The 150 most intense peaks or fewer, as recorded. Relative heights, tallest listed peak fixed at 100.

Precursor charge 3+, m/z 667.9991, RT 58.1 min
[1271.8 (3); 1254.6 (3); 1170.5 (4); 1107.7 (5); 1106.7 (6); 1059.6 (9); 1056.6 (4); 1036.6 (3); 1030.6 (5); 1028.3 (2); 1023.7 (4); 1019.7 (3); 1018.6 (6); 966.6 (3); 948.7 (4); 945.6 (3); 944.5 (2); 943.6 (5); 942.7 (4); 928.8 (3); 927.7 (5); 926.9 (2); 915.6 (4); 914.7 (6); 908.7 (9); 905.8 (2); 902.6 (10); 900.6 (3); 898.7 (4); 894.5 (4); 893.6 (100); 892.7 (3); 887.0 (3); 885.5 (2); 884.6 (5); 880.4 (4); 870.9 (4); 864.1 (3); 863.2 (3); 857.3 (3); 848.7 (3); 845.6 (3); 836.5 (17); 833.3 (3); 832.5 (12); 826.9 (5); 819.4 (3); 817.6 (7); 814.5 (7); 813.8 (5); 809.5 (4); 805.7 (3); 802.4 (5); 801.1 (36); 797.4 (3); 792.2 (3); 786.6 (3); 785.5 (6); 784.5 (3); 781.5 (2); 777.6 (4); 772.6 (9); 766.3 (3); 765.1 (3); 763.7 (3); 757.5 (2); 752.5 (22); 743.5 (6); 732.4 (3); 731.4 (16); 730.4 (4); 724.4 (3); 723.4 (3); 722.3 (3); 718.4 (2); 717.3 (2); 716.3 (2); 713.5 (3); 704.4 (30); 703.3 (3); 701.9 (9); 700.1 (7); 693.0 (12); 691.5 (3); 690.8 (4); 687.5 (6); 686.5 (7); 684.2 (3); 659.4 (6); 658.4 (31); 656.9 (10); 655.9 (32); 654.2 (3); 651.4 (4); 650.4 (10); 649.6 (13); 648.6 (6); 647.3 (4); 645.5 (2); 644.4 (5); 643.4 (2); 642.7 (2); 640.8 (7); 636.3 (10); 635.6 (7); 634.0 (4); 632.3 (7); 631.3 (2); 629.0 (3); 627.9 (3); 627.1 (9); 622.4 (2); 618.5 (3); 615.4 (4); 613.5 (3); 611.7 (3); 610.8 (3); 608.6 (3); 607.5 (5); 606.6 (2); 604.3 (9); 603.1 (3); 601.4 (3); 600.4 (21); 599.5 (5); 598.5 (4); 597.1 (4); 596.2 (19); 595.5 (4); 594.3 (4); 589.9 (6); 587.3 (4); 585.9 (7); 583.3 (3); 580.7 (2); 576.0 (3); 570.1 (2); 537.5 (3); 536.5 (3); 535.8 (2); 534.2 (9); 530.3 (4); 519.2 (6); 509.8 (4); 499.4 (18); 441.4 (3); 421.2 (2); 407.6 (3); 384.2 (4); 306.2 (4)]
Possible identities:
* VVNAGYNTFGFTMTPQVR [99%]
Modifications: none
Theoretical neutral mass: 2000.9778 Da
Matched intensity: 34%
Bond coverage: 9 of 17
Precursor neutral mass: 2000.975 Da
Residues the ladder does not order: N3-Y6, N7-T8, G10-F11, Q16-R18
Assignments: 499.4: y4, 600.4: y5, 731.4: y6, 832.5: y7, 1036.6: y9, 902.6: y16++, 604.3: b6, 819.4: b8, 1170.5: b11, 636.3: b12++, 701.9: b13++, 752.5: b14++, 801.1: b15++, 772.6: y13-H2O++, 836.5: y15-H2O++, 893.6: y16-H2O++, 693.0: b13-H2O++, 601.4: y5 iso1, 732.4: y6 iso1, 833.3: y7 iso1

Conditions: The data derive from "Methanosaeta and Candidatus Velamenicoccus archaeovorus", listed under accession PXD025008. Experimental condition: run type: fraction series; organism: Methanosaeta and Candidatus Velamenicoccus archaeovorus (enrichment culture); material: cells; medium: methanogenic medium with limonene as carbon source; extract: 10 000 S pellet (10kS cells); fraction: gel slice 04. The digest was prepared with trypsin. Acquisition details: instrument LTQ Orbitrap Velos, fragmentation CID. Fragment m/z values are accurate only to about 0.5.